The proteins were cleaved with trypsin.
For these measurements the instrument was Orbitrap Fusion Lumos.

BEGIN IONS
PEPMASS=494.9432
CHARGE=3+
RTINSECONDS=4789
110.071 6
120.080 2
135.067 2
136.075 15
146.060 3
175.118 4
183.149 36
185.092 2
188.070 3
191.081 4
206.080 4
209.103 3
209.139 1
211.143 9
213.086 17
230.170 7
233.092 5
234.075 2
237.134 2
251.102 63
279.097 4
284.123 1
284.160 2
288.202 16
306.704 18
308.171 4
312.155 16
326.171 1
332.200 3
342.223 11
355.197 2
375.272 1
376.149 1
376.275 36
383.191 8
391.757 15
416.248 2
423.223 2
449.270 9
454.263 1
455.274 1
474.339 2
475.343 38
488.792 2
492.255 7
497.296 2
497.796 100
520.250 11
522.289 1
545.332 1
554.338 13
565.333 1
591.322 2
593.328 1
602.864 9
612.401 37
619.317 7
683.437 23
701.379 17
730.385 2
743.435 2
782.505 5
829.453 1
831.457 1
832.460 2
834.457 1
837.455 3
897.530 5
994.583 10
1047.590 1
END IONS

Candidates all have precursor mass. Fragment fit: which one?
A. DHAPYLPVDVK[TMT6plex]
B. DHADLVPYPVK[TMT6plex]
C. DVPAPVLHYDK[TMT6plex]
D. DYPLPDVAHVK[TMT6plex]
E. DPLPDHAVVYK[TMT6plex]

Answer: D
Ion types: b and y; matched: 2 for A, 3 for B, 4 for C, 16 for D and 4 for E.

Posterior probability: 99%
Peak assignments: [(497.796, "y7 2+"), (251.102, "a2"), (475.343, "y2"), (612.401, "y3"), (183.149, "internal-PL-CO"), (376.275, "y1"), (683.437, "y4"), (306.704, "y3 2+"), (213.086, "internal-PD"), (312.155, "internal-PDV"), (136.075, "imm. Y"), (391.757, "y5 2+"), (554.338, "y8 2+"), (520.250, "internal-PDVAH"), (342.223, "y4 2+"), (994.583, "y7"), (602.864, "y9 2+"), (211.143, "internal-PL"), (449.270, "y6 2+"), (383.191, "internal-PDVA"), (619.317, "internal-PDVAHV"), (230.170, "cleaved tag"), (110.071, "imm. H"), (782.505, "y5"), (897.530, "y6"), (279.097, "b2"), (308.171, "internal-VAH"), (209.103, "internal-AH"), (488.792, "y7-H2O 2+"), (185.092, "internal-PD-CO"), (237.134, "internal-HV"), (423.223, "internal-PLPD"), (376.149, "b3"), (593.328, "internal-PLPDVA"), (209.139, "internal-HV-CO"), (326.171, "internal-LPD"), (522.289, "internal-PLPDV"), (545.332, "y8-H2O 2+")]